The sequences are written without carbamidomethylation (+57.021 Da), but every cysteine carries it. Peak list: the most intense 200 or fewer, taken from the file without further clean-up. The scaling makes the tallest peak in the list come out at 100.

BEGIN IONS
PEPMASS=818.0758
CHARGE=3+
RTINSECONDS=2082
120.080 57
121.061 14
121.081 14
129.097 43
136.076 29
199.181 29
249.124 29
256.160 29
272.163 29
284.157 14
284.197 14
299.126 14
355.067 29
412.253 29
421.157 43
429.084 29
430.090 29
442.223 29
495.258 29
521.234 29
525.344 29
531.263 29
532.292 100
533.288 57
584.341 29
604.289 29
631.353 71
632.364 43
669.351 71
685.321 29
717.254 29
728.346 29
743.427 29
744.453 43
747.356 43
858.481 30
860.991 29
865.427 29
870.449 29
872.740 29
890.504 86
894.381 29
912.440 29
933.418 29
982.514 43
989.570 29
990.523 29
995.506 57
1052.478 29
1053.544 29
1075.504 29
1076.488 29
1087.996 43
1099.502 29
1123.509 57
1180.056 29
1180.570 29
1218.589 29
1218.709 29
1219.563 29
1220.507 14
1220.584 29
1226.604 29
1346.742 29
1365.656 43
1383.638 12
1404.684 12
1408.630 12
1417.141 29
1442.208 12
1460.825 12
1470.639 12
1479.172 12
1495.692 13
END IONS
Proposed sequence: FEGSLNVDLNEFQTNLVPYPR (90%)
Bonds covered: 7 of 20
Neutral mass: 2451.206 Da
Explained peaks:
120.080	immonium F
136.076	immonium Y
249.124	a2
532.292	y4
631.353	y5
744.453	y6
747.356	b7
858.481	y7
1218.589	b11
1365.656	b12

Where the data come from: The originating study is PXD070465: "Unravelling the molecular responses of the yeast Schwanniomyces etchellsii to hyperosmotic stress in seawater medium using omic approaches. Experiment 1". Experimental condition: organism: Schwanniomyces etchellsii; strain: CECT 11406; material: yeast cells. The peptides come from proteins digested with trypsin. The measurements were made on TripleTOF 6600+.